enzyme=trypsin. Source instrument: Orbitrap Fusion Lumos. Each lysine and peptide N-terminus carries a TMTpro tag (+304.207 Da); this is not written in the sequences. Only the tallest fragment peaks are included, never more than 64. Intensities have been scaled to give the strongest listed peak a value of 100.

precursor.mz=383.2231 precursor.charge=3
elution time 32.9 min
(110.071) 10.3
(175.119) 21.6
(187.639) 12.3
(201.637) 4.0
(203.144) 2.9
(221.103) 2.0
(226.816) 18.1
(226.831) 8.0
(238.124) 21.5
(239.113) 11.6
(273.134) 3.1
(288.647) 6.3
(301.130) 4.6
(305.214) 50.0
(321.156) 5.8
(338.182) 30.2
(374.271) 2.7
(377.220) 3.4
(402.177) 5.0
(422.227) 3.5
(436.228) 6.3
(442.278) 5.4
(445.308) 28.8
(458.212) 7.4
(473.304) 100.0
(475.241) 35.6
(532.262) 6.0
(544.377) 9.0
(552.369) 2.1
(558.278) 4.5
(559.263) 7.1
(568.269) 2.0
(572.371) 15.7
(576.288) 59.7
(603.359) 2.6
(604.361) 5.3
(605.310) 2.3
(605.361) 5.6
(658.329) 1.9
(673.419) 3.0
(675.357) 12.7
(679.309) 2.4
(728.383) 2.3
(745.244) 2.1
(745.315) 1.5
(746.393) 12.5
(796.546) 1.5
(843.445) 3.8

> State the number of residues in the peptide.
Length: 7 residues.

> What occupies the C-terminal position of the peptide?
Residue: arginine (R).

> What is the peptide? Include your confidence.
1) PAVTHYR - 99%

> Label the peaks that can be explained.
imm. H (110.071), y1 (175.119), internal TH-H2O (221.103), y3++ (238.124), internal TH (239.113), internal HY-CO (273.134), y4++ (288.647), internal HY (301.130), whole tag (305.214), y2-NH3 (321.156), y2 (338.182), a1 (374.271), prec-H2O+++ (377.220), internal THY (402.177), a2 (445.308), y3-NH3 (458.212), b2 (473.304), y3 (475.241), a3 (544.377), y4-H2O (558.278), y4-NH3 (559.263), b3 (572.371), y4 (576.288), y5-NH3 (658.329), b4 (673.419), y5 (675.357), y6-H2O (728.383), y6 (746.393)

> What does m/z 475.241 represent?
m/z 475.241 corresponds to y3, i.e. the last 3 residues (HYR), charge 1+.

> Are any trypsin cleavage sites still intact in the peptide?
Zero missed sites.

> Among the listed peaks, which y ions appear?
y1, y2, y3, y4, y5 and y6.